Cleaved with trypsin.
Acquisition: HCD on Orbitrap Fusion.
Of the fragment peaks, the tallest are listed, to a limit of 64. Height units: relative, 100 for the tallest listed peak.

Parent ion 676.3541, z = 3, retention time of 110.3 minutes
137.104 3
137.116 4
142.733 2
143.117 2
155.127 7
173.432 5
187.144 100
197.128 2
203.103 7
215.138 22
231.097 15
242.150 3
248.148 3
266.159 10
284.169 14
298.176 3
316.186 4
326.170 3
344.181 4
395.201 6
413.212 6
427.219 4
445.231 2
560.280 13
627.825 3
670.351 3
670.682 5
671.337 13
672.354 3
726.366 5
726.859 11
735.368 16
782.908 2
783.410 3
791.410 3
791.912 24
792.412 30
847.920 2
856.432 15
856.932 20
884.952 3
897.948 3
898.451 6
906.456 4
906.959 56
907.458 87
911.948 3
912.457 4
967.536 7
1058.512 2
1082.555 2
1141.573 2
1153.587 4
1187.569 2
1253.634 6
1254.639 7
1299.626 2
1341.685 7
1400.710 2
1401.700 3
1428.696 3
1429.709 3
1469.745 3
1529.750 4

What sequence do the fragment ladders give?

From precursor m/z 676.3541 and charge 3+, the neutral mass comes to 2026.040 Da.

With water plus a proton (19.018) as the starting point, the y ladder from the C-terminus reads:
y1 155.127: +136.109 = K(+8.01)
y2 284.169: +129.042 = E
y3 413.212: +129.043 = E
y4 560.280: +147.068 = F
y ion 967.536: +407.256 = an open gap
y ion 1082.555: +115.019 = D
y ion 1153.587: +71.032 = A
y ion 1254.639: +101.052 = T
y ion 1341.685: +87.046 = S
y ion 1469.745: +128.060 = Q
Delta (MH+ - last y): 557.30 = an open gap

In the b series, reading runs from the N-terminus and begins at a proton (1.007):
b2 215.138: +214.131 = a gap that fits L/I + T (order open)
b3 316.186: +101.048 = T
b4 445.231: +129.045 = E

The complement of y 1469.745 lies 113.08 from b 445.231: L/I

Combined: [gap 214.131]TELQSTAD[gap 407.256]FEEK[Label:13C(6)15N(2)]. These steps give only the mass of each gap. L is written for L/I.

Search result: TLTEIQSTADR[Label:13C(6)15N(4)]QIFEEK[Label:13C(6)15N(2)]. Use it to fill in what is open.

214.131 Da is TL, whose residues add up to 214.132.
407.256 Da is R[Label:13C(6)15N(4)]QI, whose residues add up to 407.252.
Its calculated mass is 2026.034 Da, and the precursor gives 2026.040.

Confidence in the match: 99%
Peak identities: 187.144 (a2); 907.458 (y15 2+ isotope); 906.959 (y15 2+); 792.412 (y13 2+ isotope); 791.912 (y13 2+); 215.138 (b2); 856.932 (y14 2+ isotope); 735.368 (y12 2+); 856.432 (y14 2+); 231.097 (internal-TE); 284.169 (y2); 560.280 (y4); 671.337 (y11 2+); 726.859 (y12-NH3 2+); 266.159 (y2-H2O); 1341.685 (y11); 1254.639 (y10); 203.103 (internal-TE-CO); 155.127 (y1); 967.536 (y7); 898.451 (y15-NH3 2+); 413.212 (y3); 395.201 (y3-H2O); 670.682 (p-NH3 3+); 726.366 (y12-H2O 2+); 137.116 (y1-H2O); 316.186 (b3); 344.181 (internal-LTE); 427.219 (b4-H2O); 1153.587 (y9); 242.150 (internal-IQ); 298.176 (b3-H2O); 897.948 (y15-H2O 2+); 670.351 (p-H2O 3+); 1469.745 (y12); 326.170 (internal-LTE-H2O); 783.410 (y6-H2O); 627.825 (y10 2+); 445.231 (b4); 1082.555 (y8); 782.908 (y13-H2O 2+); 847.920 (y14-NH3 2+); 197.128 (b2-H2O)